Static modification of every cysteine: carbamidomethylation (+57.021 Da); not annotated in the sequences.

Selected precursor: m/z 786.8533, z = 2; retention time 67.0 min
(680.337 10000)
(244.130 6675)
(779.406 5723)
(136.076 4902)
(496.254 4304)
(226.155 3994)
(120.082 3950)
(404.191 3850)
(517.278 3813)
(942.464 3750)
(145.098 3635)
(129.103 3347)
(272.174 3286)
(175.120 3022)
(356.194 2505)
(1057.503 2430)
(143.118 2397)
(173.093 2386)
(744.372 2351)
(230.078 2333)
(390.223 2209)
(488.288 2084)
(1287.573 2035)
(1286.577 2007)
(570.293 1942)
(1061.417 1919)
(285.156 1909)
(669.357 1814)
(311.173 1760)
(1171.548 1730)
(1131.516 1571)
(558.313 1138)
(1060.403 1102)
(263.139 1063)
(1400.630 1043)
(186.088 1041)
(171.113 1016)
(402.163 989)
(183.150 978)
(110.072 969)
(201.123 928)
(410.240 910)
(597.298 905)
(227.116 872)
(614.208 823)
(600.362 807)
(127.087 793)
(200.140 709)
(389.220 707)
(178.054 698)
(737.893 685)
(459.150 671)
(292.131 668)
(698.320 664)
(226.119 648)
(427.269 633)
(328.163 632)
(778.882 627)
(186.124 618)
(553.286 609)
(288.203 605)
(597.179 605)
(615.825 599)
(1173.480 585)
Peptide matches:
1) TANDNDYVYINDR - 0.99
Modifications: none
Explained intensity: 42%
Backbone bonds with an ion: 10 of 12
Protein match: MAM domain-containing protein (NEMVEDRAFT_v1g223207, A7T708)
Protein positions: 92-104
Organism: Nematostella vectensis
Neutral mass: 1571.692 Da
Order not shown by the fragments: T1-A2, N11-D12
Fragment assignments: 136.076 (immonium Y), 145.098 (a2), 173.093 (b2), 175.120 (y1), 402.163 (b4), 404.191 (y3), 459.150 (int NDND), 517.278 (y4), 614.208 (b6-NH3), 680.337 (y5), 779.406 (y6), 942.464 (y7), 1057.503 (y8), 1171.548 (y9), 1286.577 (y10), 1287.573 (y10 iso1), 1400.630 (y11)

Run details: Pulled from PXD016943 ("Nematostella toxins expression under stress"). Sample: Nematostella vectensis. The study asks how abiotic stress affects venom (toxin) production in the sea anemone Nematostella vectensis from populations along a latitudinal cline. For proteomics, female polyps from a Massachusetts and a North Carolina population were exposed to a combined stress (heat, salinity, UV) or kept at control conditions, and their proteomes were compared by label-free quantification, with control and stress samples run in pairs and technical triplicates. Experimental condition: material: whole polyps (3 females pooled); strain: North Carolina population; treatment: control (20 °C, normal conditions). Proteins were proteolysed with trypsin. These are HCD spectra acquired on Q Exactive.